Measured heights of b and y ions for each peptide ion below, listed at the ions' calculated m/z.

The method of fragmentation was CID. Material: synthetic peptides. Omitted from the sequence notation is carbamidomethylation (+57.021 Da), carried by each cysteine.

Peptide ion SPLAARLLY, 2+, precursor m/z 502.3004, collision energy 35
182.0812	34	y1
185.0921	8	b2
295.1652	12	y2
298.1761	20	b3
353.7159	1	y6 2+
355.2214	18	b7 2+
369.2133	27	b4
408.2493	3	y3
410.2580	22	y7 2+
411.7634	86	b8 2+
440.2504	8	b5
458.7844	17	y8 2+
564.3504	13	y4
596.3515	11	b6
635.3875	63	y5
706.4246	54	y6
709.4355	39	b7
819.5087	25	y7
822.5196	100	b8
916.5615	1	y8

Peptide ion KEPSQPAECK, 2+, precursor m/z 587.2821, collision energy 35
258.1448	8	b2
285.6477	1	b5 2+
307.1435	6	y2
434.2140	10	b8 2+
436.1860	2	y3
442.2296	12	b4
458.7133	53	y8 2+
507.2232	17	y4
514.2293	11	b9 2+
523.2346	18	y9 2+
604.2759	44	y5
732.3345	21	y6
819.3665	6	y7
867.4207	12	b8
916.4193	100	y8
1045.4619	34	y9

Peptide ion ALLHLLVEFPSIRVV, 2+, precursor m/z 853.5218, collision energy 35
298.2125	4	b3
373.2558	5	y3
409.2502	1	y7 2+
435.2714	18	b4
445.2789	2	b8 2+
473.7715	1	y8 2+
486.3398	7	y4
523.3057	8	y9 2+
548.3555	56	b5
567.3395	1	b10 2+
573.3719	6	y5
636.3897	4	y11 2+
661.4396	73	b6
667.3976	17	b12 2+
670.4246	84	y6
704.9192	41	y12 2+
745.4481	56	b13 2+
760.5080	57	b7
761.4612	33	y13 2+
794.9823	85	b14 2+
817.4930	100	y7
889.5505	58	b8
946.5356	73	y8
1036.6190	62	b9
1045.6040	87	y9
1133.6718	2	b10
1158.6881	91	y10
1271.7722	38	y11
1333.7878	6	b12
1408.8311	2	y12
1489.8889	1	b13
1521.9152	2	y13

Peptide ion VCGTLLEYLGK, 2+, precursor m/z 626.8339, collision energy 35
204.1343	5	y2
260.1064	21	b2
305.1658	1	y5 2+
317.1278	7	b3
317.2183	7	y3
418.1755	4	b4
418.2498	4	y7 2+
480.2816	16	y4
497.2844	1	y9 2+
531.2595	7	b5
577.2997	48	y10 2+
609.3243	30	y5
644.3436	4	b6
722.4083	31	y6
773.3862	5	b7
835.4924	21	y7
936.4495	11	b8
936.5400	11	y8
993.5615	100	y9
1049.5336	8	b9
1106.5551	2	b10
1153.5922	5	y10

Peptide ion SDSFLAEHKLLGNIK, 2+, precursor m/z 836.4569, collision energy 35
260.1969	2	y2
290.0983	4	b3
374.2398	7	y3
393.2658	1	y7 2+
431.2613	27	y4
437.1667	4	b4
444.1983	1	b8 2+
461.7953	4	y8 2+
508.2458	2	b9 2+
526.3166	3	y9 2+
544.3453	24	y5
550.2507	7	b5
561.8351	10	y10 2+
564.7878	2	b10 2+
618.3771	19	y11 2+
621.2878	10	b6
621.3299	10	b11 2+
649.8406	2	b12 2+
657.4294	35	y6
691.9114	9	y12 2+
706.8621	26	b13 2+
735.4274	100	y13 2+
750.3304	10	b7
763.4041	32	b14 2+
785.5244	32	y7
887.3893	23	b8
922.5833	68	y8
1015.4843	27	b9
1051.6259	48	y9
1122.6630	63	y10
1128.5684	17	b10
1235.7471	16	y11
1241.6525	38	b11
1298.6740	8	b12
1382.8154	1	y12
1412.7168	8	b13
1469.8475	1	y13
1525.8009	6	b14

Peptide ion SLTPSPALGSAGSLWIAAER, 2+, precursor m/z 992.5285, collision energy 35
302.1711	1	b3
304.1616	1	y2
375.1987	2	y3
399.2238	1	b4
446.2358	5	y4
486.2558	1	b5
537.2905	1	y10 2+
559.3198	5	y5
583.3086	1	b6
609.3173	1	y12 2+
654.3457	1	b7
701.3779	1	y14 2+
745.3992	8	y6
749.9042	13	y15 2+
767.4298	4	b8
793.4203	1	y16 2+
824.4512	2	b9
841.9467	100	y17 2+
858.4832	2	y7
892.4705	44	y18 2+
911.4833	2	b10
945.5153	3	y8
982.5204	1	b11
1002.5367	10	y9
1039.5419	1	b12
1073.5739	6	y10
1126.5739	1	b13
1160.6058	5	y11
1217.6273	21	y12
1239.6580	2	b14
1330.7114	5	y13
1401.7485	1	y14
1425.7373	2	b15
1498.8013	10	y15
1538.8213	2	b16
1585.8333	1	y16
1609.8584	1	b17
1680.8955	1	b18
1682.8860	3	y17
1783.9337	1	y18
1809.9381	1	b19

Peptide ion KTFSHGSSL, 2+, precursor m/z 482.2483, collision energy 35
219.1339	21	y2
230.1499	5	b2
232.6288	1	b4 2+
301.1583	1	b5 2+
306.1660	4	y3
329.6690	5	b6 2+
363.1874	5	y4
367.6770	4	y7 2+
373.1850	27	b7 2+
377.2183	7	b3
416.7010	55	b8 2+
418.2009	7	y8 2+
464.2504	100	b4
500.2463	29	y5
587.2784	18	y6
601.3093	43	b5
658.3307	9	b6
734.3468	34	y7
745.3628	26	b7
832.3948	6	b8
835.3945	76	y8

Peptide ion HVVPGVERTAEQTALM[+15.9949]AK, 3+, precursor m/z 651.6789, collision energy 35
183.0963	1	y3 2+
217.1315	1	b4 2+
218.1499	1	y2
237.1346	14	b2
275.1569	1	y5 2+
295.1765	1	b6 2+
325.6807	1	y6 2+
336.2030	8	b3
365.1853	1	y3
433.2558	2	b4
437.7483	1	b8 2+
454.2313	1	y8 2+
478.2694	2	y4
488.2722	1	b9 2+
490.2773	1	b5
523.7907	1	b10 2+
540.2737	3	y10 2+
549.3065	3	y5
588.3120	4	b11 2+
589.3456	1	b6
618.3243	4	y11 2+
682.8456	1	y12 2+
702.8651	1	b13 2+
718.3882	1	b7
732.3798	1	y13 2+
738.3837	3	b14 2+
760.8905	3	y14 2+
778.4128	6	y7
794.9257	4	b15 2+
809.4169	86	y15 2+
858.9511	100	y16 2+
868.4434	2	b16 2+
874.4894	1	b8
903.9620	2	b17 2+
907.4553	1	y8
908.4853	19	y17 2+
975.5370	1	b9
978.4924	1	y9
1079.5402	1	y10
1175.6167	1	b11
1235.6412	1	y11
1364.6838	1	y12
1588.8442	1	b15

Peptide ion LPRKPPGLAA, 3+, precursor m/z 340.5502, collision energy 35
161.0921	3	y2
184.1263	1	b3 2+
211.1441	1	b2
248.1737	1	b4 2+
327.2027	1	y7 2+
331.1976	3	y4
345.2265	1	b6 2+
367.2452	1	b3
373.7372	1	b7 2+
405.2532	1	y8 2+
428.2504	1	y5
430.2793	20	b8 2+
453.7796	3	y9 2+
465.7978	100	b9 2+
495.3402	1	b4
525.3031	1	y6
592.3929	1	b5
653.3981	1	y7
746.4672	1	b7

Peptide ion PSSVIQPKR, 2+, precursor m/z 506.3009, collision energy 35
175.1190	9	y1
185.0921	1	b2
264.6663	1	y4 2+
272.1241	29	b3
303.2139	2	y2
371.1925	12	b4
400.2667	32	y3
414.2585	3	y7 2+
419.2451	5	b8 2+
484.2766	58	b5
528.3253	85	y4
612.3351	16	b6
641.4093	100	y5
709.3879	1	b7
740.4777	18	y6
827.5098	1	y7
837.4828	5	b8
914.5418	1	y8

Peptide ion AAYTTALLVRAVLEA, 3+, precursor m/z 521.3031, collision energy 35
219.0975	6	y2
306.1448	1	b3
332.1816	35	y3
379.2320	3	y7 2+
407.1925	4	b4
431.2500	5	y4
435.7740	9	y8 2+
502.2871	14	y5
508.2402	1	b5
527.8346	1	y10 2+
530.8111	9	b10 2+
566.3297	33	b11 2+
578.3585	1	y11 2+
579.2773	2	b6
615.8639	80	b12 2+
628.8823	3	y12 2+
658.3882	5	y6
672.4059	100	b13 2+
692.3614	3	b7
710.4139	10	y13 2+
736.9272	87	b14 2+
745.9325	1	y14 2+
757.4567	1	y7
805.4454	2	b8
904.5139	3	b9
1060.6150	2	b10
1131.6521	10	b11
1230.7205	3	b12

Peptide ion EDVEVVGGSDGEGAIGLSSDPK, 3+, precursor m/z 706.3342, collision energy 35
223.6159	1	y4 2+
244.1656	34	y2
245.0768	4	b2
267.1319	3	y5 2+
323.6740	4	y6 2+
344.1452	7	b3
352.1847	5	y7 2+
359.1925	10	y3
408.7267	8	y8 2+
444.2453	3	y9 2+
446.2245	15	y4
473.1878	12	b4
533.2566	47	y5
537.2773	7	y11 2+
572.2562	29	b5
623.3015	17	y13 2+
646.3406	29	y6
666.8175	31	y14 2+
671.3246	85	b6
695.3282	76	y15 2+
723.8390	100	y16 2+
728.3461	10	b7
773.3732	69	y17 2+
785.3676	8	b8
816.4462	30	y8
822.9074	17	y18 2+
872.3996	8	b9
887.4287	19	y19 2+
887.4833	19	y9
944.5048	9	y10
987.4266	3	b10
1073.5474	1	y11
1130.5688	3	y12
1230.5121	2	b13
1301.5492	19	b14
1332.6278	1	y14
1414.6333	1	b15
1584.7388	1	b17

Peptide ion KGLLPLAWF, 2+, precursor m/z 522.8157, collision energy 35
166.0863	41	y1
186.1237	1	b2
255.1759	3	b5 2+
299.2078	4	b3
347.2365	1	b7 2+
352.1656	38	y2
412.2918	52	b4
423.2027	27	y3
440.2762	88	b8 2+
509.3446	9	b5
536.2867	3	y4
622.4286	14	b6
633.3395	34	y5
693.4658	85	b7
746.4236	3	y6
859.5076	1	y7
879.5451	100	b8
916.5291	1	y8

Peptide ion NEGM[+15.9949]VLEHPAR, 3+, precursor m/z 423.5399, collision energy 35
172.1080	1	y3 2+
175.1190	1	y1
240.6375	1	y4 2+
244.0928	10	b2
246.1561	2	y2
301.1143	1	b3
305.1588	2	y5 2+
343.2088	3	y3
361.7008	7	y6 2+
411.2350	10	y7 2+
448.1497	1	b4
463.7055	1	b8 2+
480.2677	2	y4
484.7527	3	y8 2+
512.2318	4	b9 2+
513.2635	100	y9 2+
547.2181	1	b5
577.7848	7	y10 2+
609.3104	1	y5
660.3021	1	b6
722.3944	1	y6
789.3447	1	b7
821.4628	1	y7
926.4036	1	b8
1023.4564	1	b9